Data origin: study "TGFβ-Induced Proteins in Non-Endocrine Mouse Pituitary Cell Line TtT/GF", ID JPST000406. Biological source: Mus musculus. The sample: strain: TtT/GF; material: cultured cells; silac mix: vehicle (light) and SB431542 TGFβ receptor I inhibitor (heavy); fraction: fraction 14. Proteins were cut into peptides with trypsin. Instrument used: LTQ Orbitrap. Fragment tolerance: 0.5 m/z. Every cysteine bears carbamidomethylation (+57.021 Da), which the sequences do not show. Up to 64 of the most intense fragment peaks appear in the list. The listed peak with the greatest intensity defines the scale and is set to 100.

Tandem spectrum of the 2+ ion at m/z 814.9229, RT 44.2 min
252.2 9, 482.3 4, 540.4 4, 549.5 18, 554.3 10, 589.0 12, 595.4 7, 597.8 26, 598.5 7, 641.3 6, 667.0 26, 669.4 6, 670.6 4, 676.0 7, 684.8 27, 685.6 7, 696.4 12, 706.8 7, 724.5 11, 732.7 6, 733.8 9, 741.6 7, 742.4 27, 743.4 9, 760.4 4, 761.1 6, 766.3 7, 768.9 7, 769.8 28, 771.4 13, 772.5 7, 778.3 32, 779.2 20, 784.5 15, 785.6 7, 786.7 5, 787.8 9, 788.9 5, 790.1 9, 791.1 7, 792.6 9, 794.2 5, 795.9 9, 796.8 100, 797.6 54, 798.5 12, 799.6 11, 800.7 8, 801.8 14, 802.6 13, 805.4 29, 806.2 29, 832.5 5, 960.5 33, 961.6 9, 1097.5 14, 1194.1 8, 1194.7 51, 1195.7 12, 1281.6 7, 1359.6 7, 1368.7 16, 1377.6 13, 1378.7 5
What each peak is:
y2 252.2
y4 482.3
y9-H2O^2+ 540.4
y9^2+ 549.5
y10-H2O^2+ 589.0
y5 595.4
y10^2+ 597.8
b6 669.4
y12-H2O^2+ 676.0
y12^2+ 684.8
y6 696.4
y13^2+ 741.6
b7 832.5
y8 960.5
y8 iso1 961.6
y9 1097.5
y10 1194.7
y10 iso1 1195.7
y11 1281.6
b12-H2O 1359.6
y12 1368.7
b12 1377.6
b12 iso1 1378.7
Potential peptides:
1. FLSSPHYTTLTEAR[Label:13C(6)], firm
Monoisotopic mass: 1627.8301 Da; Precursor mass error: +0.7 ppm; Share of listed intensity explained: 33%; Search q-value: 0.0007; Source protein: Alpha-mannosidase 2 (Man2a1, P27046); Taxon: Mus musculus